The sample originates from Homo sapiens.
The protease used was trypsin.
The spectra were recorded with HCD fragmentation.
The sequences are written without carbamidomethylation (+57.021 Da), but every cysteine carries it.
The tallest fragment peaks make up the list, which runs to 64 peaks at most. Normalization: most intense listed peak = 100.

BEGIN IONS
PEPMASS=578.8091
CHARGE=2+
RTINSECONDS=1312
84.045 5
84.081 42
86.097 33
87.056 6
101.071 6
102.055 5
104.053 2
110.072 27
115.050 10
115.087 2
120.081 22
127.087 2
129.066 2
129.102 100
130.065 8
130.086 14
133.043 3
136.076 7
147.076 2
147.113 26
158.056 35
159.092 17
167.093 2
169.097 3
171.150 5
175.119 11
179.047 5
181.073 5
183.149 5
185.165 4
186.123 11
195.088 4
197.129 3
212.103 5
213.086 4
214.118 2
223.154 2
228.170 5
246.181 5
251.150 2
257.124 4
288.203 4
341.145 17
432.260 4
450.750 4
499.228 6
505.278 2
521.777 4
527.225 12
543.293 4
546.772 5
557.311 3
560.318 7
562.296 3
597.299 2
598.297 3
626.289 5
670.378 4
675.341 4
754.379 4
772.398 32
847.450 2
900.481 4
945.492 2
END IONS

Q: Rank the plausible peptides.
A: (carb)-NVKPDQWVK
P(correct): 0.99

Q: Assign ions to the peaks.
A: 84.045 = imm(Q-17); 84.081 = imm(K-17); 87.056 = imm(N); 101.071 = imm(Q); 129.102 = y1-18; 130.086 = y1-17; 147.113 = y1; 158.056 = b1; 159.092 = imm(W); 228.170 = y2-18; 246.181 = y2; 257.124 = b2; 341.145 = internal-PDQ; 432.260 = y3; 450.750 = y7^2+; 527.225 = internal-PDQW; 543.293 = y4-17; 560.318 = y4; 597.299 = b5; 626.289 = internal-PDQWV; 675.341 = y5; 772.398 = y6

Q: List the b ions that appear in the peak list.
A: b1, b2 and b5.

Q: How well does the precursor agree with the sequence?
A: The computed m/z is 578.8091; the error is therefore 0.0 ppm.

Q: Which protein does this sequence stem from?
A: Puromycin-sensitive aminopeptidase (NPEPPS, P55786), residues 572 to 580.

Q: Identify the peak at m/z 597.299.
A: The signal at m/z 597.299 corresponds to b5, namely the first 5 residues (NVKPD), charge 1+.